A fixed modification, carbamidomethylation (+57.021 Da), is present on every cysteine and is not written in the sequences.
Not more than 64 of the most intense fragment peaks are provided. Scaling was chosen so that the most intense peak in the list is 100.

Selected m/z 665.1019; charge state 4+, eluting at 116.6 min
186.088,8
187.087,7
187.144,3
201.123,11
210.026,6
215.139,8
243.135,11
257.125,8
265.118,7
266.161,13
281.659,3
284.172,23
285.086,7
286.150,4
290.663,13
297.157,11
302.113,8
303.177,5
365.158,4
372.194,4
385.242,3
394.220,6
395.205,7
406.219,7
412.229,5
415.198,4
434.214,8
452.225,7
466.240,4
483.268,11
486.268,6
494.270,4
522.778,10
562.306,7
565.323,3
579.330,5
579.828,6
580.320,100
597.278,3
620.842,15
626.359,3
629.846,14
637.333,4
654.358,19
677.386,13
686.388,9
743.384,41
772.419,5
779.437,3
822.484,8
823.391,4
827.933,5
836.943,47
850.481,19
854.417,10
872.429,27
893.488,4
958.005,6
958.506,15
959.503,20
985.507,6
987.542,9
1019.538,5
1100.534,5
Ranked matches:
* ERLSPAPVHGLTLWDIEYPAQHK: very strong
Formula: C122H185N33O34
Precursor error: +0.9 ppm
Cleavages seen: 17 of 22
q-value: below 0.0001
Taxon: Leishmania tarentolae
Annotated peaks: y2 at 284.172; y3 at 412.229; y4 at 483.268; y5 at 580.320; y5++ at 290.663; y6 at 743.384; y6++ at 372.194; y7 at 872.429; y8 at 985.507; y9 at 1100.534; b2 at 286.150; b4 at 486.268; b6 at 654.358; b8 at 850.481; b9 at 987.542; b9++ at 494.270; b10++ at 522.778; b11++ at 579.330; b12++ at 629.846; b13++ at 686.388; b14++ at 779.437; b15++ at 836.943; b16++ at 893.488; b17++ at 958.005; y2-H2O at 266.161; y3-H2O at 394.220; y3-NH3 at 395.205; y4-NH3 at 466.240; y7-H2O at 854.417; b6-NH3 at 637.333; b12-H2O++ at 620.842; b13-H2O++ at 677.386; b15-H2O++ at 827.933; a6 at 626.359; a8 at 822.484; internal LT-CO at 187.144; internal LS at 201.123; internal LT at 215.139; internal IE at 243.135; internal PAQ at 297.157; internal WD at 302.113; internal GLTL at 385.242; internal LWD at 415.198; internal PAQH at 434.214; b11++ isotope at 579.828

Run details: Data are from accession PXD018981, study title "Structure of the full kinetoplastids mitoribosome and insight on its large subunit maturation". Organisms in this study: Leishmania tarentolae and Trypanosoma cruzi cruzi. Cryo-EM study of mitoribosomes purified from the kinetoplastid parasites Leishmania tarentolae and Trypanosoma cruzi. Proteomics of the purified mitoribosome samples identifies their protein composition. The two species are analysed separately, without a treatment comparison. Peptides were produced with trypsin as the protease. Acquisition: HCD on Q Exactive.